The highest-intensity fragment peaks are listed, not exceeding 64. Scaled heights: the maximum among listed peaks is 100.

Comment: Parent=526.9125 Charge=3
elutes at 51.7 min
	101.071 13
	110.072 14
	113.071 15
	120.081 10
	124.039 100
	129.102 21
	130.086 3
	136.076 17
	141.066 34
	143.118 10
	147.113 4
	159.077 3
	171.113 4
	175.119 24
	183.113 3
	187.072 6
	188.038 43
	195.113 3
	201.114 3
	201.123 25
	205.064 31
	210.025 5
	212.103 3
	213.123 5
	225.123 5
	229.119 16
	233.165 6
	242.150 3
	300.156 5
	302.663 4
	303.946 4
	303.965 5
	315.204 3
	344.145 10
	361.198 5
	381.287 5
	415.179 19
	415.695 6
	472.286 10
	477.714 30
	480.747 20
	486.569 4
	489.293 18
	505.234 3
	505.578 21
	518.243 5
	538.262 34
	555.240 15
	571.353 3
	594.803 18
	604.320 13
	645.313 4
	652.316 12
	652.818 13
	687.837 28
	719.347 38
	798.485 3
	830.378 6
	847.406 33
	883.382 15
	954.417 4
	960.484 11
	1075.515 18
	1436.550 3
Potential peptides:
1) GM[Oxidation]ADIDIQDDKWR - near certain, 99%
Monoisotopic mass: 1577.7144 Da
Intensity explained: 52%
From protein: Rho GTPase-activating protein 21 (Arhgap21, Q6DFV3)
Neutral mass: 1577.716 Da
Fragment assignments:
- y5, 719.347
- y8 2+, 538.262
- b2-CH4SO, 141.066
- y6, 847.406
- b2, 205.064
- y11 2+, 687.837
- y1, 175.119
- precursor-CH4SO 3+, 505.578
- y7 2+, 480.747
- int. ADID, 415.179
- y3, 489.293
- y9 2+, 594.803
- y8, 1075.515
- b6-CH4SO, 555.240
- y10 2+ M+1, 652.818
- y4, 604.320
- imm(Q), 101.071
- y10 2+, 652.316
- y7, 960.484
- int. DID, 344.145
- y6-NH3, 830.378
- y6-NH3 2+, 415.695
- int. ADI, 300.156
- y2, 361.198
- y4 2+, 302.663
- b3-CH4SO, 212.103

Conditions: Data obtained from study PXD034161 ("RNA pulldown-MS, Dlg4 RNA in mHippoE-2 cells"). Material from Mus musculus was analysed. Protein cleavage by trypsin. Note that the instrument was Q Exactive HF.